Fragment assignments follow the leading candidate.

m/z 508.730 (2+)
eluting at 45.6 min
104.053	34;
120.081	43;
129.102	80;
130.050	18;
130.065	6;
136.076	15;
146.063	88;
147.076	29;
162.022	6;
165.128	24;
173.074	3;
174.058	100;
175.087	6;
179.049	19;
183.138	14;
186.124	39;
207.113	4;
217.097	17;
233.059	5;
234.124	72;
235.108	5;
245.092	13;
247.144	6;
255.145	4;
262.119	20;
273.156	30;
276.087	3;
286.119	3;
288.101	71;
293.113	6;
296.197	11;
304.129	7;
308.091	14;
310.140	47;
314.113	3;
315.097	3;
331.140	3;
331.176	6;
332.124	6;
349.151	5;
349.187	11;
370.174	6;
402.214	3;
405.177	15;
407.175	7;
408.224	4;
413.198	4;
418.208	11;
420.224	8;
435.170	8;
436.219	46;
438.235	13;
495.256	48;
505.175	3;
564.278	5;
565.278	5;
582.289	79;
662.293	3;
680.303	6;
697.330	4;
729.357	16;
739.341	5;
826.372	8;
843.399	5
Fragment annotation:
147.08 y1 +Q
310.14 y2 +Y
438.24 y3 +K
495.26 y4 +G
582.29 y5 +S
729.36 y6 +F
843.40 y7 +N
174.06 b1 +[+42.0106]-M
288.10 b2 +N
435.17 b3 +F
130.05 y1-NH3
293.11 y2-NH3
420.22 y3-H2O
564.28 y5-H2O
826.37 y7-NH3
413.20 y7-H2O^2
505.18 b4-NH3
146.06 a1
407.18 a3
186.12 internal GK
207.11 internal FS-CO
217.10 internal FS-H2O
234.12 internal NF-CO
235.11 internal FS
255.15 internal SGK-H2O
262.12 internal NF
273.16 internal SGK
331.14 internal NFS-H2O
349.15 internal NFS
349.19 internal GKY
436.22 internal SGKY
104.05 imm(M)
120.08 imm(F)
136.08 imm(Y)
Possible identities:
* [+42.0106]-MNFSGKYQ (99%)
Mods: acetylation on the N-terminus
Chemical formula: C45H65N11O14S
Theoretical neutral mass: 1015.4433 Da
Intensity explained: 75%
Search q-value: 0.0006
Organism: Mus musculus
Precursor neutral mass: 1015.445 Da
Stretches of unproven order: none

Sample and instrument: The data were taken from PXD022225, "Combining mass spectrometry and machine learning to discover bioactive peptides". The origin of the sample is Mus musculus. Proteolytic digestion was not part of the sample preparation. Fragmentation technique: HCD.